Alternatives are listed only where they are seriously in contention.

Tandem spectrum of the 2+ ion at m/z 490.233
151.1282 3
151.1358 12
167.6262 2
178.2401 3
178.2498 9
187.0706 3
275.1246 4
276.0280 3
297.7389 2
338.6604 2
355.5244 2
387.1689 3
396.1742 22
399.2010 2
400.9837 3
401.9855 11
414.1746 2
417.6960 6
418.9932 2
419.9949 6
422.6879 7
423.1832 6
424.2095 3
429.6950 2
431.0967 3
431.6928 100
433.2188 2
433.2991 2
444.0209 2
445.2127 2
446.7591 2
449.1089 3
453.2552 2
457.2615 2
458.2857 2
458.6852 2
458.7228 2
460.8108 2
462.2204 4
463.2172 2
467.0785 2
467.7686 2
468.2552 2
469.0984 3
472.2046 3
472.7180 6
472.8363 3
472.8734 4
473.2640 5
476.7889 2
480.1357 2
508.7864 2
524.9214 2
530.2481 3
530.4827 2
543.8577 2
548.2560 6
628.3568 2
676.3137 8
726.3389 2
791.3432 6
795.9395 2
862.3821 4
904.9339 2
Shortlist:
  HHSSVQDAV, very high
Mods: none; Explained intensity: 52%; Cleavages seen: 5 of 8; Source protein: Nuclear pore complex protein Nup155 (NUP155, O75694); Residues: 1167-1175; Protein's organism: Homo sapiens
Peaks accounted for: 275.1246 is b_2; 548.2560 is b_5; 676.3137 is b_6; 338.6604 is b_6 2+; 791.3432 is b_7; 396.1742 is b_7 2+; 862.3821 is b_8; 431.6928 is b_8 2+; 530.2481 is b_5-H2O; 387.1689 is b_7-H2O 2+; 422.6879 is b_8-H2O 2+; 423.1832 is b_8-NH3 2+; 187.0706 is internal DA

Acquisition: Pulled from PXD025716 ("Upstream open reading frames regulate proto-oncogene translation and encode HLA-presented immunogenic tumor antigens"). The sample was obtained from Homo sapiens. Recorded for this sample: material: CD34-enriched hematopoietic progenitor cells from mobilized blood; clinical group: benign (no hematological malignancy); extract: HLA class I peptides (W6/32 immunoaffinity); method: nano-LC-MS/MS, Orbitrap Fusion Lumos, CID, positive. The workflow contained no protease digestion step. Acquired with CID fragmentation.